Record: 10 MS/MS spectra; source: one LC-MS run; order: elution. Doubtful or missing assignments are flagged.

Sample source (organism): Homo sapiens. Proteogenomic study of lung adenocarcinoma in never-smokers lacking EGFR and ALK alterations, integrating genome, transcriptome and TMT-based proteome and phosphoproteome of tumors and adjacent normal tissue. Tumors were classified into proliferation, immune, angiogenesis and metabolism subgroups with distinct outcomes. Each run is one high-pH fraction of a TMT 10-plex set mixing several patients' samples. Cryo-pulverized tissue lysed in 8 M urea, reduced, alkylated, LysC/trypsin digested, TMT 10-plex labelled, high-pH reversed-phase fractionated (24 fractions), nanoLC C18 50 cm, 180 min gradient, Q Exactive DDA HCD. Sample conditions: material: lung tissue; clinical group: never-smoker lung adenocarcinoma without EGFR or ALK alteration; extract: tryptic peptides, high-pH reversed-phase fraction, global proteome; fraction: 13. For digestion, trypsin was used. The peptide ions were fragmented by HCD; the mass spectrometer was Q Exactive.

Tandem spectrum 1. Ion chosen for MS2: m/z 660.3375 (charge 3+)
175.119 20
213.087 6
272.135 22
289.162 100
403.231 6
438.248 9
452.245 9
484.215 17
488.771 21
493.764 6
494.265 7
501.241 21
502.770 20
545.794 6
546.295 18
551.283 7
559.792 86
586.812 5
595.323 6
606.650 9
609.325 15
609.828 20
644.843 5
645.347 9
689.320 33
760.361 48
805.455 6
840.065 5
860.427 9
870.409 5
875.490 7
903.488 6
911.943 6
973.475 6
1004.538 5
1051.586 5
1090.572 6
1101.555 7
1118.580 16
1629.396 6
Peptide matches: {"[TMT6plex]-RQSSGSATNVASTPDNR via the M+2 peak": "99%"}
Modified residues: a TMT 6/10/11-plex tag on the N-terminus; Bonds covered: 8 of 16; Observed mass: 1977.991 Da (M+2 peak)
Matched peaks: 175.119: y1+, 213.087: internal PD, 272.135: y2-NH3+, 289.162: y2+, 452.245: b7++, 484.215: y4-NH3+, 493.764: b8-H2O++, 494.265: b8-H2O++ M+1, 501.241: y4+, 502.770: b8++, 551.283: b9-NH3++, 559.792: b9++, 609.325: b10++, 609.828: b10++ M+1, 644.843: b11++, 645.347: b11++ M+1, 689.320: y6+, 760.361: y7+, 875.490: a7+, 903.488: b7+, 973.475: y9+, 1004.538: b8+, 1101.555: b9-NH3+, 1118.580: b9+

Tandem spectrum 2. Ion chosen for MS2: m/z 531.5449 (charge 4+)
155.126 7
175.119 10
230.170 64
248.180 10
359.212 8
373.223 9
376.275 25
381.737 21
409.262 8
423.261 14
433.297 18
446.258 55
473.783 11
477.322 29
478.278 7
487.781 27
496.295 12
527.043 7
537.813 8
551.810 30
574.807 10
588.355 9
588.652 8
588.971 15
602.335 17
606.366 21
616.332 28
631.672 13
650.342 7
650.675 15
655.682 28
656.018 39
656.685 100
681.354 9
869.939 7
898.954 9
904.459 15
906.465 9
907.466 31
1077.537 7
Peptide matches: {"[TMT6plex]-EK[TMT6plex]EEQEERETK[TMT6plex] via the M+1 peak": "99%"}
Modified residues: a TMT 6/10/11-plex tag on the N-terminus, a TMT 6/10/11-plex tag on K2 and a TMT 6/10/11-plex tag on K11; Bonds covered: 9 of 10; Observed mass: 2122.150 Da (M+1 peak)
Matched peaks: 230.170: intact tag, 359.212: b1+, 373.223: y4-NH3++, 376.275: y1+, 381.737: y4++, 423.261: b3++, 446.258: y5++, 477.322: y2+, 487.781: b4++, 527.043: prec-NH3++++, 551.810: b5++, 574.807: y7++, 588.355: y3-H2O+, 588.652: y10+++, 606.366: y3+, 616.332: b6++

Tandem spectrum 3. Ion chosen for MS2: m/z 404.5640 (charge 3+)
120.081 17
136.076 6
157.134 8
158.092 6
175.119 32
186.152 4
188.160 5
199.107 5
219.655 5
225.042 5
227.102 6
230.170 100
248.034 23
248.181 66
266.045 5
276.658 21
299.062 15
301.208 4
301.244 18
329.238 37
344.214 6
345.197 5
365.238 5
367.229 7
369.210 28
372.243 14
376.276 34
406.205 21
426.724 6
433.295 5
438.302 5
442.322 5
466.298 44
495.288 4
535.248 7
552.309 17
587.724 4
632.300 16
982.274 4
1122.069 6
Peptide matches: {"[TMT6plex]-VHIPESSGR via the M+1 peak": "99%"}
Modified residues: a TMT 6/10/11-plex tag on the N-terminus; Bonds covered: 6 of 8; Observed mass: 1210.670 Da (M+1 peak)
Matched peaks: 158.092: y1-NH3+, 175.119: y1+, 230.170: intact tag, 301.244: a1+, 329.238: b1+, 406.205: y4+, 438.302: a2+, 466.298: b2+, 535.248: y5+, 632.300: y6+

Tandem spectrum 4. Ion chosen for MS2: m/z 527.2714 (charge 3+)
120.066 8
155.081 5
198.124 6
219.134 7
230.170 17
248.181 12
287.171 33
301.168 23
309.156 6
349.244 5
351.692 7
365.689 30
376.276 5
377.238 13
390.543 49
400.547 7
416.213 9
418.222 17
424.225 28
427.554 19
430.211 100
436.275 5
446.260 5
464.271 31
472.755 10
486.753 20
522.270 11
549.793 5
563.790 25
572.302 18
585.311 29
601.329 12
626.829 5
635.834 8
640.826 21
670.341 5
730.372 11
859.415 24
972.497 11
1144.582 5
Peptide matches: unidentified
Observed mass: 1578.792 Da

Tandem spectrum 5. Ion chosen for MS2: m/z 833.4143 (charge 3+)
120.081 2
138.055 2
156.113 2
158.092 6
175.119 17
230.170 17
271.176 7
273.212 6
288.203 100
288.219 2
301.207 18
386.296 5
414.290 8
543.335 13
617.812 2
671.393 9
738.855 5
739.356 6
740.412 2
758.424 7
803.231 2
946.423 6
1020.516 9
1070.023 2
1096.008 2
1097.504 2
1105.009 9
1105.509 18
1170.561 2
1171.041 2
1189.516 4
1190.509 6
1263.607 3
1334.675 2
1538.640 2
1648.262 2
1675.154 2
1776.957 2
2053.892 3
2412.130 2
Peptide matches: {"[TMT6plex]-AIEQSFDQDESGNRTSVDLR via the M+2 peak": "90%"}
Modified residues: a TMT 6/10/11-plex tag on the N-terminus; Bonds covered: 9 of 19; Observed mass: 2497.221 Da (M+2 peak)
Matched peaks: 120.081: Imm-F, 158.092: y1-NH3+, 175.119: y1+, 230.170: intact tag, 271.176: y2-NH3+, 273.212: a1+, 288.203: y2+, 301.207: b1+, 386.296: a2+, 414.290: b2+, 543.335: b3+, 671.393: b4+, 738.855: y13++, 739.356: y13++ M+1, 740.412: b5-H2O+, 758.424: b5+, 1020.516: b7+, 1096.008: b18-H2O++, 1105.009: b18++, 1105.509: b18++ M+1, 1263.607: b9+

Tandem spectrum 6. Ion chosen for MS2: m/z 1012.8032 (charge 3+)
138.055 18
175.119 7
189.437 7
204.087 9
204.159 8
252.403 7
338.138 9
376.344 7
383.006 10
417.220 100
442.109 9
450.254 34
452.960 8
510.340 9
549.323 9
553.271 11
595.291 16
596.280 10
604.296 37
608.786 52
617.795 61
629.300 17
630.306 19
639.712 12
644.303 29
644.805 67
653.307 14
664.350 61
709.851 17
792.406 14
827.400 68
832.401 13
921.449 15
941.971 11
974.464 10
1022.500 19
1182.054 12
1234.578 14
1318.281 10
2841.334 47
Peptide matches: {"[TMT6plex]-GYVDQEM[Oxidation]ETALSSSSETFPTPDGQGR via the M+2 peak": "90%"}
Modified residues: a TMT 6/10/11-plex tag on the N-terminus and oxidation on M7; Bonds covered: 10 of 25; Observed mass: 3035.388 Da (M+2 peak)
Matched peaks: 175.119: y1+, 417.220: y4+, 450.254: b2+, 549.323: b3+, 629.300: y6+, 630.306: y6+ M+1, 664.350: b4+, 792.406: b5+, 827.400: y8+, 921.449: b6+, 974.464: y9+, 1234.578: b9-CH4SO+

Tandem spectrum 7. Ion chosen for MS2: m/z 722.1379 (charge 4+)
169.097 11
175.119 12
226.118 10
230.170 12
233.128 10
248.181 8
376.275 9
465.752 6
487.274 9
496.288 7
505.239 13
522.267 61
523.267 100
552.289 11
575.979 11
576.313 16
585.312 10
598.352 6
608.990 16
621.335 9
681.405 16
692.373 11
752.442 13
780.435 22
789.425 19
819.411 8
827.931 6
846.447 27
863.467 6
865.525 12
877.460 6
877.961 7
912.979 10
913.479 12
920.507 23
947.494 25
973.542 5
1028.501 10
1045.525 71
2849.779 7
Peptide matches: {"[TMT6plex]-RTQWEDPRLENVAITGPAVPYSR via the M+1 peak": "99%"}
Modified residues: a TMT 6/10/11-plex tag on the N-terminus; Bonds covered: 12 of 22; Observed mass: 2884.522 Da (M+1 peak)
Matched peaks: 169.097: internal PA, 175.119: y1+, 226.118: internal GPA, 230.170: intact tag, 465.752: b5++, 496.288: internal PRLE, 505.239: y4-NH3+, 522.267: y4+, 523.267: b6++, 552.289: b11+++, 585.312: b12+++, 598.352: b3-NH3+, 608.990: b13+++, 621.335: y5+, 692.373: y6+, 789.425: y7+, 819.411: b11-NH3++, 827.931: b11++, 846.447: y8+, 863.467: y16-NH3++, 877.460: b12++, 877.961: b12++ M+1, 912.979: b13++, 913.479: b5-NH3+, 920.507: y17++, 947.494: y9+, 1028.501: b6-NH3+, 1045.525: b6+

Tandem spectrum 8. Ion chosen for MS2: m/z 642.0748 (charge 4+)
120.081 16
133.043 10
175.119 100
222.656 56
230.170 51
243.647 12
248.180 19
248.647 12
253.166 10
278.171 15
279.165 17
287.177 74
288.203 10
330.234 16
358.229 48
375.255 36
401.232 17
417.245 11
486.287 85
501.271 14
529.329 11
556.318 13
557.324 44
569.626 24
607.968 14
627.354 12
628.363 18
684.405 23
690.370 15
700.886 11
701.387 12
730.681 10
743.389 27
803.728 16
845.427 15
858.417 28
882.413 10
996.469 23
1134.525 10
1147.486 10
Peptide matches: {"[TMT6plex]-QQAADDC[Carbamidomethyl]EFLRAELDELRR via the M+1 peak": "99%"}
Modified residues: a TMT 6/10/11-plex tag on the N-terminus and carbamidomethylation on C7; Bonds covered: 12 of 18; Observed mass: 2564.270 Da (M+1 peak)
Matched peaks: 120.081: Imm-F, 133.043: Imm-C(cam), 175.119: y1+, 222.656: y3++, 230.170: intact tag, 278.171: y4-H2O++, 287.177: y4++, 330.234: a1+, 358.229: b1+, 401.232: y6++, 486.287: b2+, 501.271: y8++, 529.329: a3+, 556.318: y4-NH3+, 557.324: b3+, 569.626: y13+++, 607.968: y14+++, 627.354: y10-NH3++, 628.363: b4+, 700.886: y11-NH3++, 701.387: y11-NH3++ M+1, 743.389: b5+, 845.427: y13-NH3++, 858.417: b6+, 882.413: b13++, 996.469: b15++, 1147.486: b8+

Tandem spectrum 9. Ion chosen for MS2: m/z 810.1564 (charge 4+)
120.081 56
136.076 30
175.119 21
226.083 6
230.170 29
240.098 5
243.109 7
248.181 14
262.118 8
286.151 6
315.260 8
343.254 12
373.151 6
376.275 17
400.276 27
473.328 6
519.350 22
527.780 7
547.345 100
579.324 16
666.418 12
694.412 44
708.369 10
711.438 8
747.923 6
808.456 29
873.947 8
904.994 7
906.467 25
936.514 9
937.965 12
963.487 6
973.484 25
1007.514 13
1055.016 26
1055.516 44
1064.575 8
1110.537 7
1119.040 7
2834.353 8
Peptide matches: {"[TMT6plex]-IGFFNQQYAEQLRM[Oxidation]EETPTEYLQR via the M+1 peak": "98%"}
Modified residues: a TMT 6/10/11-plex tag on the N-terminus and oxidation on M14; Bonds covered: 12 of 23; Observed mass: 3236.596 Da (M+1 peak)
Matched peaks: 120.081: Imm-F, 136.076: Imm-Y, 175.119: y1+, 230.170: intact tag, 243.109: internal NQ, 262.118: internal FN, 286.151: y2-NH3+, 315.260: a1+, 343.254: b1+, 400.276: b2+, 519.350: a3+, 547.345: b3+, 579.324: y4+, 666.418: a4+, 694.412: b4+, 708.369: y5+, 808.456: b5+, 906.467: y7+, 936.514: b6+, 1007.514: y8+, 1064.575: b7+

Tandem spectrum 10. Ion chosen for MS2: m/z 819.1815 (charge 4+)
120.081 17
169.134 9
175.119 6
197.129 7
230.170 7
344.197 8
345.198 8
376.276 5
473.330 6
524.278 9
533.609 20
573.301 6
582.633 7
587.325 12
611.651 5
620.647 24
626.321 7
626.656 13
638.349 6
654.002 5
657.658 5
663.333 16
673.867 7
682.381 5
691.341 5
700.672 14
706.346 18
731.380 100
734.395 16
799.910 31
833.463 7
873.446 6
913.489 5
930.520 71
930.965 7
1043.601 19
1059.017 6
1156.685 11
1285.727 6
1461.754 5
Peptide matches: {"[TMT6plex]-DIESIRNFAADHFNQEILPVFLNANR via the M+1 peak": "98%"}
Modified residues: a TMT 6/10/11-plex tag on the N-terminus; Bonds covered: 15 of 25; Observed mass: 3272.697 Da (M+1 peak)
Matched peaks: 120.081: Imm-F, 169.134: internal PV-CO, 175.119: y1+, 197.129: internal PV, 230.170: intact tag, 344.197: internal PVF, 345.198: b1+, 533.609: b12+++, 582.633: b13+++, 587.325: b3+, 620.647: b14+++, 638.349: b9++, 663.333: b15+++, 673.867: b10++, 706.346: b16+++, 731.380: b11++, 734.395: y6+, 799.910: b12++, 833.463: y7+, 873.446: b13++, 913.489: y8-NH3+, 930.520: y8+, 1043.601: y9+, 1059.017: b16++, 1156.685: y10+, 1285.727: y11+, 1461.754: b11+